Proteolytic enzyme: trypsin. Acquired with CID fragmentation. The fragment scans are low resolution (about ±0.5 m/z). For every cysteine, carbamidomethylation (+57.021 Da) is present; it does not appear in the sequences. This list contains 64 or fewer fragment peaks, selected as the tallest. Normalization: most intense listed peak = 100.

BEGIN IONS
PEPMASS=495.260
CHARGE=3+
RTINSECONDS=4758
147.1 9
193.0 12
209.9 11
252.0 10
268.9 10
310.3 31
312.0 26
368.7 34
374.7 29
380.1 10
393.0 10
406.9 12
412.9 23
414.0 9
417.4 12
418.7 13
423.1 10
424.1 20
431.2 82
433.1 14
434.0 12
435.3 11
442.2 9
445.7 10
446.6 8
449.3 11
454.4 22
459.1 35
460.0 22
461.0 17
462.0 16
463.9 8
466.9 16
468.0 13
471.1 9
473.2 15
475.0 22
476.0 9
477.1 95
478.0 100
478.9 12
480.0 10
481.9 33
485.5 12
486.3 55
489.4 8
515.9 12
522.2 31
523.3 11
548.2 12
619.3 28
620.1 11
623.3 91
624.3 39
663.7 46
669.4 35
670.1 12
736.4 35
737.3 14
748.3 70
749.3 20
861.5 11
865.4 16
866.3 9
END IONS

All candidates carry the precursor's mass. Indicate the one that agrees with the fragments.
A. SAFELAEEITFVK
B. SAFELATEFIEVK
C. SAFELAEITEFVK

Select C (SAFELAEITEFVK).

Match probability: 99%
Assignments: y1 147.1, b6(2+) 310.3, y6(2+) 368.7, b7(2+) 374.7, b8(2+) 431.2, b9(2+) 481.9, precursor-18(3+) 489.4, y4 522.2, y4 M+1 523.3, b5 548.2, b6 619.3, y5 623.3, y5 M+1 624.3, y11(2+) 663.7, b12(2+) 669.4, y6 736.4, y6 M+1 737.3, b7 748.3, b7 M+1 749.3, b8 861.5, y7 865.4, y7 M+1 866.3